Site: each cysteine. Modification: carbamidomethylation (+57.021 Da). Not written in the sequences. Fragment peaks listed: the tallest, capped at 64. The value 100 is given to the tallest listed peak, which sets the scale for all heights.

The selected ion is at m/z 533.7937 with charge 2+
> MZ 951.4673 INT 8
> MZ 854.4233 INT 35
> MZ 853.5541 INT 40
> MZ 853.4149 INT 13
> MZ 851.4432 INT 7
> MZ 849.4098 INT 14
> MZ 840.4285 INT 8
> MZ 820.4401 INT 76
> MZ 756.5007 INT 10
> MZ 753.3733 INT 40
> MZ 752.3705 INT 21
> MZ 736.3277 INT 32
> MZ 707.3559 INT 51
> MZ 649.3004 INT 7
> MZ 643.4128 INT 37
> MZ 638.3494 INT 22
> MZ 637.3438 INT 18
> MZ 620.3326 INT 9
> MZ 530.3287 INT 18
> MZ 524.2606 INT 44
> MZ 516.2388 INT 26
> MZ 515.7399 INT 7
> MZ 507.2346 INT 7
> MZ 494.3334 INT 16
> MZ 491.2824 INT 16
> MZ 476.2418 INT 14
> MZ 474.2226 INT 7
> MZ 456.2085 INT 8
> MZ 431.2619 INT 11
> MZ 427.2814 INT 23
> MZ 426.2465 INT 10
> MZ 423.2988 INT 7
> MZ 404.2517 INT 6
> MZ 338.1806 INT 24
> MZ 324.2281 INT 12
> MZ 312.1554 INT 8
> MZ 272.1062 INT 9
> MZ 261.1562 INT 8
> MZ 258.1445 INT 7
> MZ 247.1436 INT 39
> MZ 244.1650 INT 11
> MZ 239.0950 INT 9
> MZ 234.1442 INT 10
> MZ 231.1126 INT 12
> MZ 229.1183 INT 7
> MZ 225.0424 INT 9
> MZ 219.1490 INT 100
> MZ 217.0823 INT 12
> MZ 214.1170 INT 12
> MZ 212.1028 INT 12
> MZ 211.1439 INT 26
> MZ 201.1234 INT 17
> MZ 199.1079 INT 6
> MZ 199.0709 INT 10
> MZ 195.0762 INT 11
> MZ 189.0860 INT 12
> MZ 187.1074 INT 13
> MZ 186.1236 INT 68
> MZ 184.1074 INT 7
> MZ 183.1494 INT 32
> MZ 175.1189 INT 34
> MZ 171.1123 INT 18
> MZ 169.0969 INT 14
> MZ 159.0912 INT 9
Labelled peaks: {"234.1442": "y2 +SK", "404.2517": "y4 +GI", "491.2824": "y5 +S", "707.3559": "y7 +SE", "820.4401": "y8 +I", "247.1436": "b2 +FV", "219.1490": "a2", "258.1445": "int(SGI)"}
Ranking:
#1 FVISESGISK [high, 99%]
Mods: none; Calculated mass: 1065.5706 Da; Intensity explained: 24%; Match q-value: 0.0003; Species: Aquifex aeolicus
Looks chimeric with: NPTDIWYR, 2+, precursor 532.76. Ions: y1 175.1189, b2 212.1028, y2 338.1806, y3 524.2606, y4 637.3438, y5 752.3705, y6 853.4149

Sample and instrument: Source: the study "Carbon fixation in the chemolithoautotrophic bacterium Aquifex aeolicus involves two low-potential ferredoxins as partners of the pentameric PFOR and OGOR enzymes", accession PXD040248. This one is from Aquifex aeolicus. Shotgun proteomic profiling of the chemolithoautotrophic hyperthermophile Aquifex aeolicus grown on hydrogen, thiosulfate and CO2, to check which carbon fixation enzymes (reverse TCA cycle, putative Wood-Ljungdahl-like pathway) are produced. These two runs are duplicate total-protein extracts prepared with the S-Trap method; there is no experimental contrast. Conditions of this sample: strain: VF5; material: cells; medium: SME mineral medium with thiosulfate under H2/CO2; time: late exponential phase; extract: total protein extract (5% SDS), S-Trap digestion. Enzymatic digestion was performed using trypsin. The fragmentation method was HCD, and the measurements were made on Q Exactive.